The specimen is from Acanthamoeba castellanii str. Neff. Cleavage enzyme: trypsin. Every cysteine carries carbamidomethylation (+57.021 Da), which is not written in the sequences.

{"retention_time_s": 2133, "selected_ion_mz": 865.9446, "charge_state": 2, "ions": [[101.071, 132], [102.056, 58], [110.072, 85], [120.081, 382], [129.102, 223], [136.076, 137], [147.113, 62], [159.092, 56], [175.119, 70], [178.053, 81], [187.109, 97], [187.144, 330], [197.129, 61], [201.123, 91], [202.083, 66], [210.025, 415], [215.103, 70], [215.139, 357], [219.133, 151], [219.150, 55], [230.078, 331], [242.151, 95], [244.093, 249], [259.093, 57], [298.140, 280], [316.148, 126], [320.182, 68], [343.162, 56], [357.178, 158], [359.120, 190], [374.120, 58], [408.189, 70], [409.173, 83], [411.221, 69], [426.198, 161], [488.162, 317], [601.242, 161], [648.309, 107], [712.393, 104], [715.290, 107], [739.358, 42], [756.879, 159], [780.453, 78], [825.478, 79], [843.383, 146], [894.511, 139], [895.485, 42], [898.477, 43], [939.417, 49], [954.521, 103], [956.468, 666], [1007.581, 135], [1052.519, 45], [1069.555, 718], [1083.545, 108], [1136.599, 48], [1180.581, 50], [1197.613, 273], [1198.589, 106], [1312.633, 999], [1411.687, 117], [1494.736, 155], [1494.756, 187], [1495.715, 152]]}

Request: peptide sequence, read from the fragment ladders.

Precursor m/z 865.9446 at 2+ works out to 1729.875 Da neutral mass.

b ladder, read from the N-terminal end, beginning with a proton (1.007):
b2 230.078: +229.071 = a gap consistent with D + N
b3 359.120: +129.042 = E
b4 488.162: +129.042 = E
b5 601.242: +113.080 = L/I
b6 715.290: +114.048 = N
b7 843.383: +128.093 = K
b8 956.468: +113.085 = L/I
b9 1069.555: +113.087 = L/I
b10 1197.613: +128.058 = Q
b11 1312.633: +115.020 = D
b12 1411.687: +99.054 = V
MH+ - H2O - last b ion: 301.18 = an open gap

What the steps support is <gap 229.071>EELNKLLQDV<gap 301.18>; they leave the rest open. L = Leu or Ile.

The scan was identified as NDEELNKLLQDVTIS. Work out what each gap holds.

ND weighs 229.070, for the gap of 229.071.
TIS weighs 301.164, for the gap of 301.18.
Its calculated mass is 1729.873 Da, and the precursor gives 1729.875.

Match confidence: high, 99%
Peak labels:
101.07 immonium Q
102.06 immonium E
187.11 int. DV-CO
187.14 int. TI-CO
197.13 int. TI-H2O
201.12 y2-H2O
202.08 a2
215.10 int. DV
215.14 int. TI
219.13 y2
230.08 b2
242.15 int. LQ
244.09 int. QD
259.09 int. EE
298.14 int. DVT-H2O
316.15 int. DVT
320.18 y3
343.16 int. QDV
357.18 int. ELN
359.12 b3
374.12 int. DEE
488.16 b4
601.24 b5
648.31 b11-NH3^2
715.29 b6
756.88 b13^2
843.38 b7
956.47 b8
1052.52 b9-NH3
1069.56 b9
1180.58 b10-NH3
1197.61 b10
1312.63 b11
1411.69 b12
1494.74 b13-H2O
1495.72 b13-NH3